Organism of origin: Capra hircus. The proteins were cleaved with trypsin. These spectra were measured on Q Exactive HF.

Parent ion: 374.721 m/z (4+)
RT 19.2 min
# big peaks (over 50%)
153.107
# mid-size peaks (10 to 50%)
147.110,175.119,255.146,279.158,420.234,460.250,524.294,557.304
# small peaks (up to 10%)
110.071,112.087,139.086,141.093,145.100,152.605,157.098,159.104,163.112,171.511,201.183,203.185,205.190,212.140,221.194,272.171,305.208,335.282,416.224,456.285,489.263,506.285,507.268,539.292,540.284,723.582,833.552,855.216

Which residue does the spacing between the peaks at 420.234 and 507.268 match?
Taking the difference yields 87.034, in agreement with serine (S), residue mass 87.032.

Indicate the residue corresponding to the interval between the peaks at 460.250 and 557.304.
The distance between the peaks is 97.054, which fits the residue mass of proline (P), 97.053.

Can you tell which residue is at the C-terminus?
Arginine, R.

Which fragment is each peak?
m/z 175.119: y(1) +R
m/z 272.171: y(2) +P
m/z 460.250: y(4) +ST
m/z 557.304: y(5) +P
m/z 279.158: y(5) 2+
m/z 420.234: b(1) +[iTRAQ8plex]-D
m/z 507.268: b(2) +S
m/z 255.146: y(2)-NH3
m/z 539.292: y(5)-H2O
m/z 540.284: y(5)-NH3
m/z 489.263: b(2)-H2O
m/z 112.087: R-NH3 immonium

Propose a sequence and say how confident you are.
1. [iTRAQ8plex]-DSK[iTRAQ8plex]PSTPR, almost certain, 99%